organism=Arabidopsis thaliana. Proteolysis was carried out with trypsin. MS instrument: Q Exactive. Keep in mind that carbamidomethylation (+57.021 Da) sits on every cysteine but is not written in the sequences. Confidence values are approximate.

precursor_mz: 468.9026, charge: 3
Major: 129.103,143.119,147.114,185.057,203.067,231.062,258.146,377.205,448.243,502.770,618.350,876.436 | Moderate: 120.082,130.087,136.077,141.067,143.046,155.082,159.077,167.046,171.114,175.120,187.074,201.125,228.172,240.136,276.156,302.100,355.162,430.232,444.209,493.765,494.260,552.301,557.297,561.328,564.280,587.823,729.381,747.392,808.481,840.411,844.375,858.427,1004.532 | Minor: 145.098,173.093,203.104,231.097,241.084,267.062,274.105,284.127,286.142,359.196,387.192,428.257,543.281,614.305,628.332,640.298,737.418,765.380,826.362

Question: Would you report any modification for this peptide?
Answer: None to report.

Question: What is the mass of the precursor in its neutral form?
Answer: With 1.00728 as the proton mass, (m/z − 1.00728) × 3 = 1403.686 Da.

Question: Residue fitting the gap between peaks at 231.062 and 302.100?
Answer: For a gap of 71.038, the match is alanine (A), with residue mass 71.037.

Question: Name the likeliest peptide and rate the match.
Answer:
#1 DDAVKEEGLATEK [99%]

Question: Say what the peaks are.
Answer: y(1)-H2O (129.103); y(1)-NH3 (130.087); AV-CO internal (143.119); AT-CO internal (145.098); y(1) (147.114); AT-H2O internal (155.082); DA-CO internal (159.077); AV internal (171.114); AT internal (173.093); DA internal (187.074); a(2) (203.067); TE-CO internal (203.104); VK internal (228.172); b(2) (231.062); TE internal (231.097); y(2)-H2O (258.146); a(3) (274.105); y(2) (276.156); DAV internal (286.142); b(3) (302.100); y(3)-H2O (359.196); y(3) (377.205); KEE internal (387.192); y(4)-H2O (430.232); KEEG internal (444.209); y(4) (448.243); y(9)-H2O^2 (493.765); y(9)-NH3^2 (494.260); y(9)^2 (502.770); y(10)^2 (552.301); y(5) (561.328); y(11)^2 (587.823); y(6) (618.350); b(6)-H2O (640.298); y(7)-H2O (729.381); y(7) (747.392); b(8)-H2O (826.362); b(8) (844.375); y(8)-H2O (858.427); y(8) (876.436); y(9) (1004.532)

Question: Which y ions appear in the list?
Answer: y1, y2, y3, y4, y5, y6, y7, y8, y9, y10 and y11.